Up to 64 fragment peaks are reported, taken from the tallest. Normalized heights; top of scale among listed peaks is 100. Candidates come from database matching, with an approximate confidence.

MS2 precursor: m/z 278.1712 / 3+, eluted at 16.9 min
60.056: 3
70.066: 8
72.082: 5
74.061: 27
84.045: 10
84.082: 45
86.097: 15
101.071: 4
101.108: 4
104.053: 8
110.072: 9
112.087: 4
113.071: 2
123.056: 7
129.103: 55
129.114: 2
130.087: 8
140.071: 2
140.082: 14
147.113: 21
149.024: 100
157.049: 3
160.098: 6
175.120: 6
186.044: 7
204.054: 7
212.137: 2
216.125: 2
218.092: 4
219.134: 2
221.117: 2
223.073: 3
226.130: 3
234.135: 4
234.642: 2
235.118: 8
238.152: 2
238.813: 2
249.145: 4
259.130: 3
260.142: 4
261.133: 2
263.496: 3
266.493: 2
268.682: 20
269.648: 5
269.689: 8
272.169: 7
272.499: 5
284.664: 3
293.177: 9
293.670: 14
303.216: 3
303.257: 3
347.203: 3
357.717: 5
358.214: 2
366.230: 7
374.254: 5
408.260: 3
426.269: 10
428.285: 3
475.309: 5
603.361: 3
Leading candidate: TKQTARK (confidence 0.99)
Modifications: none; Chemical formula: C34H65N13O11; Precursor error: -1.1 ppm; Explained intensity: 44%; Bonds covered: 6 of 6; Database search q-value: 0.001
Peak annotations: 147.113 = y1 +K; 74.061 = y1 2+; 303.216 = y2 +R; 374.254 = y3 +A; 475.309 = y4 +T; 238.152 = y4 2+; 603.361 = y5 +Q; 366.230 = y6 2+ +K; 358.214 = b3 +TKQ; 129.103 = y1-H2O; 130.087 = y1-NH3; 293.177 = y5-H2O 2+; 293.670 = y5-NH3 2+; 357.717 = y6-NH3 2+; 212.137 = b2-H2O; 272.169 = prec-H2O 3+; 272.499 = prec-NH3 3+; 84.045 = imm. Q-NH3; 84.082 = imm. K-NH3; 101.071 = imm. Q; 101.108 = imm. K; 112.087 = imm. R-NH3; 129.114 = imm. R

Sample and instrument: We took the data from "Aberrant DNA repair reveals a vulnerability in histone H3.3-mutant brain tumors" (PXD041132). The sample analysed here came from Homo sapiens. Sample details: strain: U2OS; material: cells (histone gel bands from total extract). Digestion protease: trypsin. These are HCD spectra acquired on Q Exactive HF.